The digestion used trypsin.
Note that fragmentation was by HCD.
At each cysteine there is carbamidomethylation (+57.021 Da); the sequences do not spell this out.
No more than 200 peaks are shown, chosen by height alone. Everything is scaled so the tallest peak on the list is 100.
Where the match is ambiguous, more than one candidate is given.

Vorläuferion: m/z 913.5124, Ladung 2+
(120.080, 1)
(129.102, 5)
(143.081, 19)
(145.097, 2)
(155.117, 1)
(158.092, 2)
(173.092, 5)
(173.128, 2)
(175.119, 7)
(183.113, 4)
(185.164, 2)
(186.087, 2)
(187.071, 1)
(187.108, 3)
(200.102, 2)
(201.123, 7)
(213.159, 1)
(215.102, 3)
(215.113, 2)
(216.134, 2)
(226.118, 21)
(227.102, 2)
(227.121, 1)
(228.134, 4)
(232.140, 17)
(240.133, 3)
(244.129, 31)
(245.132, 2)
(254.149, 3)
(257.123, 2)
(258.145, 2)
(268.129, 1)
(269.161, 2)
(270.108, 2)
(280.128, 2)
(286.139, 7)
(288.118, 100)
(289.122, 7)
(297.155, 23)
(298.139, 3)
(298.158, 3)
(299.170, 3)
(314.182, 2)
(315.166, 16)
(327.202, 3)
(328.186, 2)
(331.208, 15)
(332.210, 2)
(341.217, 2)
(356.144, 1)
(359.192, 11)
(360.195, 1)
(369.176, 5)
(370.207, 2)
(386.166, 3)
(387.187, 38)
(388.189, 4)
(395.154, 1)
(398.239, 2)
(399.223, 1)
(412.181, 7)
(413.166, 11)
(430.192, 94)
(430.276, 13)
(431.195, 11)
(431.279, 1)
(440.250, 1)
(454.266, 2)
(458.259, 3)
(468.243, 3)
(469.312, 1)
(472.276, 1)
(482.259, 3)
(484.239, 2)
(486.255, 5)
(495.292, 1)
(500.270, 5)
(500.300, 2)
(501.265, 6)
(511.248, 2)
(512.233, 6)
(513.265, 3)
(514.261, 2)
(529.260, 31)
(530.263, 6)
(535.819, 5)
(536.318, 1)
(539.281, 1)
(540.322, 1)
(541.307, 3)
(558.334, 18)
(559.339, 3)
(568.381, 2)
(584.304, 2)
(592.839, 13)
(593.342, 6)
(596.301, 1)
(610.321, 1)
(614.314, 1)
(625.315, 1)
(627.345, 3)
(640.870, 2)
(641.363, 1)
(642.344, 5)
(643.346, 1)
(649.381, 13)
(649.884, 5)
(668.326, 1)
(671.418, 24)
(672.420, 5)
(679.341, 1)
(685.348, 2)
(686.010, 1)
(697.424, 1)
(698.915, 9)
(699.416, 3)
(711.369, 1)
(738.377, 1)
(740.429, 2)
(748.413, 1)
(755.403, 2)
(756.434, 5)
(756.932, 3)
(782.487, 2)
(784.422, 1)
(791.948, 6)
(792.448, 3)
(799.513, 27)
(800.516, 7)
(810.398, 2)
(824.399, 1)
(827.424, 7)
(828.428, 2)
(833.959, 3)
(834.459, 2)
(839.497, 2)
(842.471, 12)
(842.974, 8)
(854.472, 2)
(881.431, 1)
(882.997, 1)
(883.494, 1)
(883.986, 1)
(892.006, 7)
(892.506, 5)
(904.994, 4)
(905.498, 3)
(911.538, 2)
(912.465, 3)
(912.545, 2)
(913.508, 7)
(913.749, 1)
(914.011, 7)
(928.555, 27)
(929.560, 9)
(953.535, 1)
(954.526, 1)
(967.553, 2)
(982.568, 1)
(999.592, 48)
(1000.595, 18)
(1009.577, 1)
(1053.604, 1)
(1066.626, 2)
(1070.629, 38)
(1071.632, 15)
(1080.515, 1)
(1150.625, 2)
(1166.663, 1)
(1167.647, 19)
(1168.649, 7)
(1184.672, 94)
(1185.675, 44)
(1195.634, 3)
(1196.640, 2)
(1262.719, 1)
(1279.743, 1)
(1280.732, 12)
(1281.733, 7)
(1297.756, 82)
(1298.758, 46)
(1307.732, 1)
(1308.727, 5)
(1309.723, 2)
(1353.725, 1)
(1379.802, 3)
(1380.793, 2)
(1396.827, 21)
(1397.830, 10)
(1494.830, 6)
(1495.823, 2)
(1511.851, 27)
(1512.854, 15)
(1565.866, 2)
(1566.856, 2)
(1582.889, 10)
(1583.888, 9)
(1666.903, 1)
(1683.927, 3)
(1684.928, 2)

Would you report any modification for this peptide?
Yes, the peptide has carbamylation on the N-terminus.

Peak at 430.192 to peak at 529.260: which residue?
The separation is 99.068, consistent with valine (V) at residue mass 99.068.

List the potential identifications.
(carb)-VTADVINAAEKLQVVGR, probability 99%

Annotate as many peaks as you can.
y1 (175.12), y2 (232.14), y3 (331.21), y4 (430.28), y5 (558.33), y6 (671.42), y7 (799.51), y8 (928.56), y9 (999.59), y9^2 (500.30), y10 (1070.63), y10^2 (535.82), y11 (1184.67), y11^2 (592.84), y12 (1297.76), y12^2 (649.38), y13 (1396.83), y13^2 (698.92), y14 (1511.85), y14^2 (756.43), y15 (1582.89), y15^2 (791.95), y16 (1683.93), y16^2 (842.47), b1 (143.08), b2 (244.13), b3 (315.17), b4 (430.19), b5 (529.26), b6 (642.34), b8 (827.42), b14^2 (748.41), y1-NH3 (158.09), y2-NH3 (215.11), y3-NH3 (314.18), y5-NH3 (541.31), y7-NH3 (782.49), y9-NH3 (982.57), y10-NH3 (1053.60), y11-H2O (1166.66), y11-NH3 (1167.65), y12-H2O (1279.74), y12-NH3 (1280.73), y12-NH3^2 (640.87), y13-NH3 (1379.80), y14-NH3 (1494.83), y15-NH3 (1565.87), y16-NH3 (1666.90), y16-NH3^2 (833.96), b2-H2O (226.12), b3-H2O (297.16), b4-H2O (412.18), b5-H2O (511.25), b7-H2O (738.38), b8-NH3 (810.40), b9-NH3 (881.43), a2 (216.13), a5 (501.27), precursor-NH3^2 (904.99), precursor^2 (913.51), int(TA-CO) (145.10), int(TA) (173.09), int(VI-CO) (185.16), int(NA) (186.09), int(AD) (187.07), int(DV-CO) (187.11), int(VI) (213.16), int(DV) (215.10), int(IN) (228.13), int(EK-H2O) (240.13), int(NAA) (257.12), int(EK) (258.15), int(TAD-H2O) (270.11), int(ADV) (286.14), int(TAD) (288.12), int(INA) (299.17), int(VIN) (327.20), int(DVI) (328.19), int(LQV) (341.22), int(INAA) (370.21), int(NAAE) (386.17), int(TADV) (387.19), int(VINA) (398.24), int(ADVI) (399.22), int(KLQV) (469.31), b2-H2O 13C (227.12), b2 13C (245.13), int(TAD) 13C (289.12), b3-H2O 13C (298.16), y3 13C (332.21), int(TADV) 13C (388.19), b4 13C (431.20), y4 13C (431.28), b5 13C (530.26), y10^2 13C (536.32), y5 13C (559.34), y11^2 13C (593.34), b6 13C (643.35), y12^2 13C (649.88), y6 13C (672.42), y13^2 13C (699.42), y14^2 13C (756.93), y15^2 13C (792.45), y7 13C (800.52), b8 13C (828.43), y16-NH3^2 13C (834.46), y16^2 13C (842.97), precursor-NH3^2 13C (905.50), precursor^2 13C (914.01), y8 13C (929.56), y9 13C (1000.60), y10 13C (1071.63), y11-NH3 13C (1168.65), y11 13C (1185.68), y12-NH3 13C (1281.73), y12 13C (1298.76), y13 13C (1397.83), y14-NH3 13C (1495.82), y14 13C (1512.85), y15 13C (1583.89), y16 13C (1684.93)

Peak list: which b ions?
b1, b2, b3, b4, b5, b6, b8 and b14.

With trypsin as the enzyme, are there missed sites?
The sequence shows 1: after K11.

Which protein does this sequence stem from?
D-3-phosphoglycerate dehydrogenase (PHGDH, O43175), residues 59 to 75.